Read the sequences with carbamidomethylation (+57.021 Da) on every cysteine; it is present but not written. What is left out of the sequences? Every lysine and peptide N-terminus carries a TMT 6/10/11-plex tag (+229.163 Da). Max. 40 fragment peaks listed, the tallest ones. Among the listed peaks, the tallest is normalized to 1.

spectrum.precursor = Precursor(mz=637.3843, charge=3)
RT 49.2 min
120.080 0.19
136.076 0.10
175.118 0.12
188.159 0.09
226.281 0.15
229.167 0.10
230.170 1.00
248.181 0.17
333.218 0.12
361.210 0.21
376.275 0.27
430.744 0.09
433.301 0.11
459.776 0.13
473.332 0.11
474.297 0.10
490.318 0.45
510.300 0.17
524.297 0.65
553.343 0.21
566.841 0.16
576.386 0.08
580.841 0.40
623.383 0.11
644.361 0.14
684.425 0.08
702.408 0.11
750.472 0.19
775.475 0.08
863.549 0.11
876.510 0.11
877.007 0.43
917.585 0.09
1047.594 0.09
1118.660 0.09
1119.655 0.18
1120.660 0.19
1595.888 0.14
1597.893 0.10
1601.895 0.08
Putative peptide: MAKEELLFGGK 0.99
Modifications: only the fixed ones
Precursor error: -0.2 ppm
Explained intensity: 55%
Protein: Hexokinase-2 (HK2, P52789)
Protein positions: 313-323
Species: Homo sapiens
Order not fixed by the main ion series: A2-E4, L7-F8
Fragment assignments: 230.170 = tag ion | 524.297 = b5^2+ | 490.318 = y3 | 580.841 = b6^2+ | 376.275 = y1 | 361.210 = b1 | 120.080 = imm(F) | 750.472 = y5 | 459.776 = b4^2+ | 333.218 = a1 | 702.408 = b8-17^2+ | 863.549 = y6 | 433.301 = y2 | 1047.594 = b5 | 775.475 = y10^2+

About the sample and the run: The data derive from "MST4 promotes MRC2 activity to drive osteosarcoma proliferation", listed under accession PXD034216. This one is from Homo sapiens. Sample details: strain: SaOS-2; material: osteosarcoma cells; tmt mix: MST4 overexpression and empty vector control, three replicates each. The digestion used trypsin. Fragmentation: HCD; instrument: Orbitrap Fusion.